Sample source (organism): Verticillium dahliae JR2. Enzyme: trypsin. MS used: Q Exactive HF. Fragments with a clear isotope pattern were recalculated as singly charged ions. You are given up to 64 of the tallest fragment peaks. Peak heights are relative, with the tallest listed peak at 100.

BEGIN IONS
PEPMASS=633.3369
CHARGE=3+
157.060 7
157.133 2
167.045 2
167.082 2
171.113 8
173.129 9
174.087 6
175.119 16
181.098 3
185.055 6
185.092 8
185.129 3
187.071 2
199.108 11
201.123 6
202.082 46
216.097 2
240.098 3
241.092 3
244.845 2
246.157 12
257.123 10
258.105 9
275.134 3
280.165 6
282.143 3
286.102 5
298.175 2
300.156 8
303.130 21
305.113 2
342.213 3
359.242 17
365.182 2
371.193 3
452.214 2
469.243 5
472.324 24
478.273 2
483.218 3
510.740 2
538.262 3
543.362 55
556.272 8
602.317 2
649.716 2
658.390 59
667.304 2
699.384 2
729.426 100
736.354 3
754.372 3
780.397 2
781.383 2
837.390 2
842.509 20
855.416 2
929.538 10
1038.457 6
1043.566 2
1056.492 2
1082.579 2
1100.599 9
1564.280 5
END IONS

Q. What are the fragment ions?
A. 175.119 (y1) | 246.157 (y2) | 359.242 (y3) | 472.324 (y4) | 543.362 (y5) | 658.390 (y6) | 729.426 (y7) | 842.509 (y8) | 929.538 (y9) | 1100.599 (y11) | 699.384 (y14²⁺) | 202.082 (b2) | 303.130 (b3) | 855.416 (b9) | 1056.492 (b11) | 342.213 (y3-NH3) | 1082.579 (y11-H2O) | 185.055 (b2-NH3) | 286.102 (b3-NH3) | 483.218 (b5-H2O) | 667.304 (b7-H2O) | 780.397 (b8-H2O) | 781.383 (b8-NH3) | 174.087 (a2) | 275.134 (a3) | 157.133 (internal LA-CO) | 167.082 (internal PS-H2O) | 171.113 (internal LG) | 173.129 (internal SL-CO) | 181.098 (internal TP-H2O) | 185.092 (internal PS) | 185.129 (internal LA) | 187.071 (internal AD) | 199.108 (internal TP) | 201.123 (internal SL) | 216.097 (internal NT) | 280.165 (internal PSL-H2O) | 282.143 (internal TPT-H2O) | 298.175 (internal PSL) | 300.156 (internal TPT) | 371.193 (internal LADA) | 469.243 (internal PSLGN) | 556.272 (internal PSLGNS)

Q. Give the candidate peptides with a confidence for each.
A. SNTPTPSLGNSLADALLAR [very high]